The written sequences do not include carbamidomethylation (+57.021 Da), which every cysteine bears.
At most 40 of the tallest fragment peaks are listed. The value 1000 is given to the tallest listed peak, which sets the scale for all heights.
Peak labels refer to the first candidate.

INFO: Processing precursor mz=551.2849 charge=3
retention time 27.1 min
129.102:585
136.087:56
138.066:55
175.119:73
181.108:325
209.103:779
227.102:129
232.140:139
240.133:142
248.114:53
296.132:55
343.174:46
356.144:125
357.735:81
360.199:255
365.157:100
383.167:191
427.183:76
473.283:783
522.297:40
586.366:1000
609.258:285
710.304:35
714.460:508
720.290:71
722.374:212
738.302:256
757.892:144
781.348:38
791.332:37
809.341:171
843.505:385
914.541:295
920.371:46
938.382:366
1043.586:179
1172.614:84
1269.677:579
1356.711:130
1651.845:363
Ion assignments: 175.119 is y1; 232.140 is y2; 360.199 is y3; 473.283 is y4; 586.366 is y5; 714.460 is y6; 357.735 is y6^2; 843.505 is y7; 914.541 is y8; 1043.586 is y9; 522.297 is y9^2; 1269.677 is y11; 1356.711 is y12; 722.374 is y13^2; 757.892 is y14^2; 209.103 is b2; 296.132 is b3; 383.167 is b4; 609.258 is b6; 738.302 is b7; 809.341 is b8; 938.382 is b9; 343.174 is y3-NH3; 365.157 is b4-H2O; 720.290 is b7-H2O; 791.332 is b8-H2O; 920.371 is b9-H2O; 181.108 is a2; 710.304 is a7; 781.348 is a8; 1651.845 is parent; 227.102 is internal PE; 356.144 is internal PEE; 427.183 is internal PEEA
Suggested sequence: HASSPEEAEKLLQGR (confidence 99%)
Theoretical neutral mass: 1650.8325 Da
Mass error: +0.2 ppm
Backbone bonds with an ion: 13 of 14
Taxon: Sordaria macrospora
Residues whose order the peaks leave open: P5-E6

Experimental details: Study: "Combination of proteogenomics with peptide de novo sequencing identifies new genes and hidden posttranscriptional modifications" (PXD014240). The material is from Sordaria macrospora. The proteins underwent trypsin digestion.